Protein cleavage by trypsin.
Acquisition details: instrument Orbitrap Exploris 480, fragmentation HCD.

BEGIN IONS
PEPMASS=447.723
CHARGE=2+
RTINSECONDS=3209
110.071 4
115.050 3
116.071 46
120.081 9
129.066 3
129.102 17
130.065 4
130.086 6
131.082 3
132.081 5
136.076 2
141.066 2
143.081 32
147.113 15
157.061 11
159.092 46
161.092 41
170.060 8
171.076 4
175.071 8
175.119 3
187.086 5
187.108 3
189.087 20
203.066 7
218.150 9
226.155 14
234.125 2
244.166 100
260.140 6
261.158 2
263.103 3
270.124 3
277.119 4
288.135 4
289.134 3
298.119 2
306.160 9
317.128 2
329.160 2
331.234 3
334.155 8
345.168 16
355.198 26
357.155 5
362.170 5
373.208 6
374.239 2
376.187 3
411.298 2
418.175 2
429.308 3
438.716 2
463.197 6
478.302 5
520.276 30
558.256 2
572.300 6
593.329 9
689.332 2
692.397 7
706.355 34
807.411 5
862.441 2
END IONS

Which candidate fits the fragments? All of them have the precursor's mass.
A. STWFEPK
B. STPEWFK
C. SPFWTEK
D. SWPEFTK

A = STWFEPK.

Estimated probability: 99%
Assignments:
m/z 120.081: F immonium
m/z 129.102: y1-H2O+
m/z 130.086: y1-NH3+
m/z 147.113: y1+
m/z 159.092: W immonium
m/z 161.092: a2+
m/z 171.076: b2-H2O+
m/z 189.087: b2+
m/z 226.155: y2-H2O+
m/z 244.166: y2+
m/z 260.140: int TW-CO
m/z 270.124: int TW-H2O
m/z 277.119: int FE
m/z 288.135: int TW
m/z 306.160: int WF-CO
m/z 334.155: int WF
m/z 345.168: y5-NH3++
m/z 355.198: y3-H2O+
m/z 357.155: b3-H2O+
m/z 373.208: y3+
m/z 438.716: precursor-H2O++
m/z 463.197: int WFE
m/z 520.276: y4+
m/z 689.332: y5-NH3+
m/z 706.355: y5+
m/z 807.411: y6+
Another precursor seems to contribute: SDVDFLAK, 2+, precursor 447.73. Ions: b2+ 203.066, y2+ 218.150, y3+ 331.234, y4+ 478.302, y5+ 593.329, y6+ 692.397